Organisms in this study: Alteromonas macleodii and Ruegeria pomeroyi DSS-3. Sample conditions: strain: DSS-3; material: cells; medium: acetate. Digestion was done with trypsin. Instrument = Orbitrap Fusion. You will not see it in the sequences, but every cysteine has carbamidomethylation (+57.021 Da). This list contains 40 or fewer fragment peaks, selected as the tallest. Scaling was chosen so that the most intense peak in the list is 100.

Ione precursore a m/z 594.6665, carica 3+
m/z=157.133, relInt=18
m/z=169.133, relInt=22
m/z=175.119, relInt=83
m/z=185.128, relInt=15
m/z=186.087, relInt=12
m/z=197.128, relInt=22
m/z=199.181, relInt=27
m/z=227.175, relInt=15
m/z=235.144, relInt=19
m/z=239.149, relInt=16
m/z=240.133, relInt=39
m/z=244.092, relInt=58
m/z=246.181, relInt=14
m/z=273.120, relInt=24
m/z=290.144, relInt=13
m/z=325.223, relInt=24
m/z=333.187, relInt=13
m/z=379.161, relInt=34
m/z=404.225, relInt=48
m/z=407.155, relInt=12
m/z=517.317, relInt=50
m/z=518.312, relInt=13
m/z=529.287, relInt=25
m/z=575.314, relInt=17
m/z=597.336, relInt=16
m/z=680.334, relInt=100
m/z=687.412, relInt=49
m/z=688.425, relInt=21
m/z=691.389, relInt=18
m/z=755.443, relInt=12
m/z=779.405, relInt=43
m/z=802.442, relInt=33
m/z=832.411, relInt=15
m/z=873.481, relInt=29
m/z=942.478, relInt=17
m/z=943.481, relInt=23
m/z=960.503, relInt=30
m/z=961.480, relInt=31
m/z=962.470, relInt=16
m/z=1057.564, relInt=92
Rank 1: SGQKPVKPSADGLLASAR
Match confidence: 0.99
Other possibilities: none close
Modifications: none
Mass error: -1.1 ppm
Matched intensity: 59%
Cleavages seen: 12 of 17
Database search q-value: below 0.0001
Protein: Proteophosphoglycan (SPO0140, Q5LWU5)
Position in protein: 2-19
Species: Ruegeria pomeroyi
Residues whose order the peaks leave open: S1-Q3, P5-V6, G12-L13, S16-A17
Assignments: y1+ at 175.119, y3+ at 333.187, y4+ at 404.225, y5+ at 517.317, y7+ at 687.412, y8+ at 802.442, y9+ at 873.481, y10+ at 960.503, y11+ at 1057.564, y11++ at 529.287, y14++ at 691.389, y15++ at 755.443, b3+ at 273.120, b6+ at 597.336, y10-NH3+ at 943.481, int(LA-CO) at 157.133, int(PV-CO) at 169.133, int(LA) at 185.128, int(GQ) at 186.087, int(PV) at 197.128, int(LL-CO) at 199.181, int(LL) at 227.175, int(KPV) at 325.223
Probable co-eluting peptide: AGDYVYQVDR/2 at m/z 593.28, with b3+ at 244.092, y2+ at 290.144, b4+ at 407.155, y5+ at 680.334, y6+ at 779.405